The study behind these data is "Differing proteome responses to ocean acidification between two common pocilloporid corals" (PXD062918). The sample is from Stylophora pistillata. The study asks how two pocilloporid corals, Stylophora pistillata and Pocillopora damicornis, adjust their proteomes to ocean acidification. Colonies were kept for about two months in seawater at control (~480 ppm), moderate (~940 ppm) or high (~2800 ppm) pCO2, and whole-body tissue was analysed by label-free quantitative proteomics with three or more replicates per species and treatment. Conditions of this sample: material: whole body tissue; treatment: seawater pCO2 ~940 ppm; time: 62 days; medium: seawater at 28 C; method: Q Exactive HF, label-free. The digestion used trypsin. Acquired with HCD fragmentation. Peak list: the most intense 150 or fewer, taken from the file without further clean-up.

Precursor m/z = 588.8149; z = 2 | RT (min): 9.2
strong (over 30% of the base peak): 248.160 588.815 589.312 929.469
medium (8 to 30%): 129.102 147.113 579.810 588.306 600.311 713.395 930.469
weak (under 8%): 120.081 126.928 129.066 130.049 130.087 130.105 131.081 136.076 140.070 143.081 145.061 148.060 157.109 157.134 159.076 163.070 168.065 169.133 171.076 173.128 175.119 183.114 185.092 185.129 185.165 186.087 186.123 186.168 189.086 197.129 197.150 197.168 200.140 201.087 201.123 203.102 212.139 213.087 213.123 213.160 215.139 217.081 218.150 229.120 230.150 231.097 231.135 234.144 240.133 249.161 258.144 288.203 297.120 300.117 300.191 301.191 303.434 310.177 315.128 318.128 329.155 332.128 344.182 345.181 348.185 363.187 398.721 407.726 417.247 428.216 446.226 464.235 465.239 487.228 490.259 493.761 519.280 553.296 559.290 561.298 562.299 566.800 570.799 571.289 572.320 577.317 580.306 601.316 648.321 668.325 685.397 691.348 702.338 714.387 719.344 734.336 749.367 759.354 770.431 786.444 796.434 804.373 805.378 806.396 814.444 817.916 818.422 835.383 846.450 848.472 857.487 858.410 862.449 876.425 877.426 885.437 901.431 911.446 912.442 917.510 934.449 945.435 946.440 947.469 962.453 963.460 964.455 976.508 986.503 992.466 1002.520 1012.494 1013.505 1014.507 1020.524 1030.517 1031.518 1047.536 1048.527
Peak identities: 147.113 = y1, 248.160 = y2, 363.187 = y3, 464.235 = y4, 577.317 = y5, 848.472 = y8, 1020.524 = y10, 329.155 = b3, 487.228 = b5, 600.311 = b6, 713.395 = b7, 814.444 = b8, 407.726 = b8 2+, 929.469 = b9, 1030.517 = b10, 129.102 = y1-H2O, 130.087 = y1-NH3, 230.150 = y2-H2O, 231.135 = y2-NH3, 446.226 = y4-H2O, 796.434 = b8-H2O, 398.721 = b8-H2O 2+, 912.442 = b9-NH3, 685.397 = a7, 786.444 = a8, 1002.520 = a10, 579.810 = p-H2O 2+, 588.815 = p 2+, 131.081 = internal TG-CO, 159.076 = internal TG, 189.086 = internal DT-CO, 197.129 = internal IT-H2O, 215.139 = internal IT, 217.081 = internal DT, 300.117 = internal TDT-H2O, 318.128 = internal TDT, 130.105 = y1-H2O 13C, 249.161 = y2 13C, 465.239 = y4 13C, 580.306 = p-H2O 2+ 13C, 589.312 = p 2+ 13C, 601.316 = b6 13C, 930.469 = b9 13C, 1031.518 = b10 13C
Putative peptide: RGDTGIITDTK - 99%
Chemical formula: C48H85N15O19
Theoretical neutral mass: 1175.6146 Da
From protein: Prolyl 4-hydroxylase subunit alpha-1 (P4HA1, A0A2B4RQK4)
Taxon: Stylophora pistillata
Order not shown by the fragments: G2-D3, T4-G5